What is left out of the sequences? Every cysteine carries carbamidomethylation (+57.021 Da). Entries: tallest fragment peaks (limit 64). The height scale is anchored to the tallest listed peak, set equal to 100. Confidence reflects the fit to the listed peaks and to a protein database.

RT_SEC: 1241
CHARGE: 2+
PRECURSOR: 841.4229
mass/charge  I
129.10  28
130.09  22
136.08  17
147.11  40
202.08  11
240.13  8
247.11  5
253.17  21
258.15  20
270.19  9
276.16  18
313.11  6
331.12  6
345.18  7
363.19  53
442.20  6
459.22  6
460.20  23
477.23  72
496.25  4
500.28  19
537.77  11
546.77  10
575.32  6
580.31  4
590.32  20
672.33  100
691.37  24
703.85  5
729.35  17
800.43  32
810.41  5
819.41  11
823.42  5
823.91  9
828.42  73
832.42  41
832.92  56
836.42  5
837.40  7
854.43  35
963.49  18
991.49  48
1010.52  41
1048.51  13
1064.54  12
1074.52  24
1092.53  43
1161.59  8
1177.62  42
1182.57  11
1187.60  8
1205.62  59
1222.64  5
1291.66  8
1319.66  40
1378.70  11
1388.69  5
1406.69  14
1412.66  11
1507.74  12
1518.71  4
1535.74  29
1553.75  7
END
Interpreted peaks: [(147.11, "y1 +K"), (276.16, "y2 +E"), (363.19, "y3 +S"), (477.23, "y4 +N"), (590.32, "y5 +L"), (691.37, "y6 +T"), (854.43, "y7 +Y"), (1010.52, "y9 +GV"), (1182.57, "y11 +GD"), (1412.66, "y13 +TE"), (270.19, "b2 +LR"), (500.28, "b4 +TE"), (672.33, "b6 +GD"), (729.35, "b7 +G"), (828.42, "b8 +V"), (991.49, "b9 +Y"), (496.25, "b9^2+"), (1092.53, "b10 +T"), (546.77, "b10^2+"), (1205.62, "b11 +L"), (1319.66, "b12 +N"), (1406.69, "b13 +S"), (703.85, "b13^2+"), (1535.74, "b14 +E"), (129.10, "y1-H2O"), (130.09, "y1-NH3"), (258.15, "y2-H2O"), (345.18, "y3-H2O"), (459.22, "y4-H2O"), (460.20, "y4-NH3"), (836.42, "y7-H2O"), (837.40, "y7-NH3"), (253.17, "b2-NH3"), (810.41, "b8-H2O"), (1074.52, "b10-H2O"), (537.77, "b10-H2O^2+"), (1187.60, "b11-H2O"), (1388.69, "b13-H2O"), (1518.71, "b14-NH3"), (800.43, "a8"), (963.49, "a9"), (1064.54, "a10"), (1177.62, "a11"), (1291.66, "a12"), (1378.70, "a13"), (1507.74, "a14"), (832.42, "precursor-H2O^2+"), (832.92, "precursor-NH3^2+"), (202.08, "int NS"), (313.11, "int NSE-H2O"), (331.12, "int NSE"), (136.08, "imm Y")]
ID: LRTEGDGVYTLNSEK
Posterior probability: 0.99
Modifications: none | Precursor error: -0.4 ppm | Intensity explained: 94% | Backbone bonds with an ion: 11 of 14

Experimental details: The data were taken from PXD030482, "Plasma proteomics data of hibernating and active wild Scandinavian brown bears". Sample species: Ursus arctos arctos. Protein digestion was performed with trypsin. Acquisition details: instrument Q Exactive HF, fragmentation HCD.